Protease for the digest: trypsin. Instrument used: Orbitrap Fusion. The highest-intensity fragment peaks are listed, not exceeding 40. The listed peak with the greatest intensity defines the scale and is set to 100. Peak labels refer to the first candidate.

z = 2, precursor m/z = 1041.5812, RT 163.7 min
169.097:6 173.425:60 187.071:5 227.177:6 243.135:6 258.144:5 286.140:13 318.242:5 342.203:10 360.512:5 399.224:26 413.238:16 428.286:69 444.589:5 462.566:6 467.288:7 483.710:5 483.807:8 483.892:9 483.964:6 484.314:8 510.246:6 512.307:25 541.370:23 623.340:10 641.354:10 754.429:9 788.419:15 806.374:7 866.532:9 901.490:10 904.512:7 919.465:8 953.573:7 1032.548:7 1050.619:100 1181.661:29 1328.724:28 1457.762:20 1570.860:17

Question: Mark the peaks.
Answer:
1050.62: y10
428.29: y4
1181.66: y11
1328.72: y12
399.22: internal LDAV
512.31: b5
541.37: y5
1457.76: y13
1570.86: y14
413.24: b4
286.14: internal DAV
901.49: b8
623.34: internal PSPLDI
342.20: b3
754.43: b7
866.53: y8
484.31: a5
1032.55: b9
953.57: y9
243.14: internal IE
227.18: b2
169.10: internal PA
187.07: internal DA

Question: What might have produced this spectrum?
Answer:
1) LLDAVIEFMPSPLDIPAIK (confidence 99%)

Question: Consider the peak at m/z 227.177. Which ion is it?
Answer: Peak m/z 227.177 -> b2: the first 2 residues (LL), charge 1+.

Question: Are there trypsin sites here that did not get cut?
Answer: None present.